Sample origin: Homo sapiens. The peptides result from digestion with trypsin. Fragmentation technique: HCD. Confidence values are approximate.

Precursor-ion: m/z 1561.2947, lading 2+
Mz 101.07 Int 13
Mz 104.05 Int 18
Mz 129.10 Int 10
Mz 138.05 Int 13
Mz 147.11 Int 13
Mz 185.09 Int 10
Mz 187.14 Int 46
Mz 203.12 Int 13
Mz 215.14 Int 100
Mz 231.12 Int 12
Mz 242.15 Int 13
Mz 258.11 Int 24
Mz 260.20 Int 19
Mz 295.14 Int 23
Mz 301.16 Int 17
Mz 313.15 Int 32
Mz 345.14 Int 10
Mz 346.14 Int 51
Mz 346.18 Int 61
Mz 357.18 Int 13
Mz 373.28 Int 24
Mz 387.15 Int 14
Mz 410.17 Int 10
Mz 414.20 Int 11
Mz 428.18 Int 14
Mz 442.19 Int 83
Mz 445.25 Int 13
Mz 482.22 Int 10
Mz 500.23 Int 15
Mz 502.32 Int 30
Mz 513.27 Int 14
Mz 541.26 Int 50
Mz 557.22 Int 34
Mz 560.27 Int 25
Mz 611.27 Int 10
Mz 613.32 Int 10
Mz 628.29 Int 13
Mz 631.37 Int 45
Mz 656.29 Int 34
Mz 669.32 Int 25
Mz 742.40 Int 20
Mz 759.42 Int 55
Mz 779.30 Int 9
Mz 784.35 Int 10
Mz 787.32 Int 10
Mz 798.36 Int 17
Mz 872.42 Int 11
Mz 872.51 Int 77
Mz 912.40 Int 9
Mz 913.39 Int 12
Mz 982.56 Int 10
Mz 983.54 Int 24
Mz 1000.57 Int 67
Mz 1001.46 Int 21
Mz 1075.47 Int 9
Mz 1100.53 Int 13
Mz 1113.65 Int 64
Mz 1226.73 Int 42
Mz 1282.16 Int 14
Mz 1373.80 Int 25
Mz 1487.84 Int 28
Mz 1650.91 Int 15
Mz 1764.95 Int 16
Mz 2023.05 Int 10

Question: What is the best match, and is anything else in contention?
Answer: TLMVDPSQEVQENYNFLLQLQEELLK
Confidence: very strong, 99%

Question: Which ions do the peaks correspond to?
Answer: 101.07 = Imm-Q; 104.05 = Imm-M; 129.10 = y1-H2O; 147.11 = y1; 185.09 = int. PS; 187.14 = a2; 203.12 = int. MV-CO; 215.14 = b2; 231.12 = int. MV; 242.15 = int. LQ; 258.11 = int. QE; 260.20 = y2; 295.14 = int. PSQ-H2O; 313.15 = int. PSQ; 345.14 = int. SQE; 346.14 = int. MVD; 346.18 = b3; 357.18 = int. QEV; 373.28 = y3; 387.15 = int. QEE; 428.18 = int. DPSQ; 442.19 = int. PSQE; 445.25 = b4; 500.23 = int. LQEE; 502.32 = y4; 541.26 = int. PSQEV; 560.27 = b5; 631.37 = y5; 669.32 = int. PSQEVQ; 742.40 = y6-NH3; 759.42 = y6; 872.42 = b8; 872.51 = y7; 982.56 = y8-H2O; 983.54 = y8-NH3; 1000.57 = y8; 1001.46 = b9; 1100.53 = b10; 1113.65 = y9; 1226.73 = y10; 1373.80 = y11; 1487.84 = y12; 1650.91 = y13; 1764.95 = y14

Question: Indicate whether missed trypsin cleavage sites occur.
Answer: Missed sites: 0.

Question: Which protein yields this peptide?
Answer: FACT complex subunit SPT16 (SUPT16H, Q9Y5B9), residues 289 to 314.